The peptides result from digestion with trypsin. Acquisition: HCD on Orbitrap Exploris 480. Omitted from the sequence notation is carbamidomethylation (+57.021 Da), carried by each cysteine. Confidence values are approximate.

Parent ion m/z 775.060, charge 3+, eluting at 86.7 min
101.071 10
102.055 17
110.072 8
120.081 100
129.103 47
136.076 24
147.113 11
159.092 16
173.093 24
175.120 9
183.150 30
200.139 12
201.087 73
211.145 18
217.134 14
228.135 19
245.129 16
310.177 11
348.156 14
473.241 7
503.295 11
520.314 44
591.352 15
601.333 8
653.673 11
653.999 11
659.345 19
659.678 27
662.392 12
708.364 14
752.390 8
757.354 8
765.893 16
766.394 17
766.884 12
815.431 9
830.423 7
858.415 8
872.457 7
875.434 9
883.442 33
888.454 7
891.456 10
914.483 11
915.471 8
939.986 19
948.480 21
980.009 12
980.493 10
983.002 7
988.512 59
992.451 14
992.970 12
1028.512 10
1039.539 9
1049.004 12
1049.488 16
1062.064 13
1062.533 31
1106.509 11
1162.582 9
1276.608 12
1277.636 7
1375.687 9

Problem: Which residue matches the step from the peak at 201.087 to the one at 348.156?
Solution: A difference of 147.069 is observed; it matches phenylalanine (F), residue mass 147.068.

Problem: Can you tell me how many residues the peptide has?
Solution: The peptide has 21 residues.

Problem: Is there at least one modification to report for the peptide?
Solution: Nope.

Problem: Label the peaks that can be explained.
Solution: y1 (147.113) | y2 (310.177) | y4 (520.314) | y5 (591.352) | y6 (662.392) | y8 (891.456) | y10 (1062.533) | y12 (1276.608) | y14++ (752.390) | y16++ (883.442) | y17++ (939.986) | y18++ (988.512) | y18+++ (659.345) | y19+++ (708.364) | b2 (201.087) | b3 (348.156) | b8 (948.480) | b10 (1162.582) | b12 (1375.687) | y1-H2O (129.103) | y18-NH3++ (980.009) | a2 (173.093) | int. PI-CO (183.150) | int. PI (211.145) | int. FP-CO (217.134) | int. FP (245.129) | int. PIFD (473.241) | int. PIFDK (601.333) | imm(E) (102.055) | imm(F) (120.081) | imm(Y) (136.076) | y18+++ M+1 (659.678)

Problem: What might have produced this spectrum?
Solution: AEFPIFDKVDVNGDNAAPLYK
Confidence: 99%
Could also be: nothing close